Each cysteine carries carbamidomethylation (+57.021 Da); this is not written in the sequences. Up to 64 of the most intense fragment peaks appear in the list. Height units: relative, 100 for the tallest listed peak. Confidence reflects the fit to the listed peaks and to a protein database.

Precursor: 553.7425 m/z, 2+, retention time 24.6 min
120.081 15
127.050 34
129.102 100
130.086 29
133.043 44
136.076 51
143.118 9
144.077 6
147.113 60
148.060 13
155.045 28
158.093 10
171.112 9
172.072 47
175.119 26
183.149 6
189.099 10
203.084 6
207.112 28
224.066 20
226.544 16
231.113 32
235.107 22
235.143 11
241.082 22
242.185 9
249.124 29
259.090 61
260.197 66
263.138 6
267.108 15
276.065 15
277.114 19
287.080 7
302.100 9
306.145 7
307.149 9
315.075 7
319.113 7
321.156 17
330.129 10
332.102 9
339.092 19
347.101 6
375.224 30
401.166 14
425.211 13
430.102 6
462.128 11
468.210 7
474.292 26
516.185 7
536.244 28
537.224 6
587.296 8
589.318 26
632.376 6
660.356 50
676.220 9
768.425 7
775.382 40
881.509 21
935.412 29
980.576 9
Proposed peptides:
#1 GNCDADVDLK 99%
Theoretical neutral mass: 1105.4710 Da | Mass error: -0.5 ppm | Share of listed intensity explained: 50% | Bond coverage: 8 of 9 | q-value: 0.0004 | Precursor neutral mass: 1105.470 Da | Stretches of unproven order: G1-N2
Assignments:
* 129.102 = y1-H2O
* 130.086 = y1-NH3
* 133.043 = immonium C(cam)
* 144.077 = a2
* 147.113 = y1
* 155.045 = b2-NH3
* 172.072 = b2
* 242.185 = y2-H2O
* 260.197 = y2
* 302.100 = int DAD
* 315.075 = b3-NH3
* 330.129 = int DVD
* 332.102 = b3
* 347.101 = int CDA
* 375.224 = y3
* 401.166 = int DADV
* 430.102 = b4-NH3
* 462.128 = int CDAD
* 468.210 = y8++
* 474.292 = y4
* 589.318 = y5
* 660.356 = y6
* 775.382 = y7
* 935.412 = y8

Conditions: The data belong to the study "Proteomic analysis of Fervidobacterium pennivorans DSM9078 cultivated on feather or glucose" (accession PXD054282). Sample: Fervidobacterium pennivorans DSM 9078. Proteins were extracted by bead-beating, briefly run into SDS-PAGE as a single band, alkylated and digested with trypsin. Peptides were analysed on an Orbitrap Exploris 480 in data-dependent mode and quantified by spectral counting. The sample: strain: DSM 9078; genome: CP003260. Protease for the digest: trypsin. Data were collected on Orbitrap Exploris 480.